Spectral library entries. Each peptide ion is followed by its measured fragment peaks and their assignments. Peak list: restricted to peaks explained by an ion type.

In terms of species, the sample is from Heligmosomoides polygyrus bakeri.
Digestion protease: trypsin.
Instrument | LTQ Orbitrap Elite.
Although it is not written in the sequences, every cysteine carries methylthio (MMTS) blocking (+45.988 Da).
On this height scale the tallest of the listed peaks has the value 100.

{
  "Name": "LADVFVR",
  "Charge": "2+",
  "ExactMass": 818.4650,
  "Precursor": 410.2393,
  "masses": [120.080, 157.133, 175.117, 185.129, 300.157, 421.256, 520.326, 635.352, 706.389],
  "heights": [22.99, 51.41, 7.44, 40.37, 18.22, 27.77, 22.79, 100.00, 59.92],
  "label": ["immonium F", "a2", "y1", "b2", "b3", "y3", "y4", "y5", "y6"]
}
Conf.: 99%

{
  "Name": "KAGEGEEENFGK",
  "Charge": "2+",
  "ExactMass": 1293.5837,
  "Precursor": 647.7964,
  "masses": [120.080, 129.102, 147.111, 183.112, 200.139, 204.131, 351.198, 465.248, 594.292, 638.790, 723.335, 830.356, 909.396, 944.395, 1091.459, 1095.460, 1148.483, 1166.497],
  "heights": [19.91, 100.00, 28.11, 7.07, 17.00, 50.38, 21.61, 17.28, 9.04, 87.37, 9.51, 15.57, 34.13, 28.16, 18.98, 67.63, 19.44, 77.62],
  "label": ["immonium F", "y1-H2O", "y1", "b2-NH3", "b2", "y2", "y3", "y4", "y5", "p-H2O^2", "y6", "b8", "y8", "b9", "b10", "y10", "b11", "y11"]
}
Conf.: 99%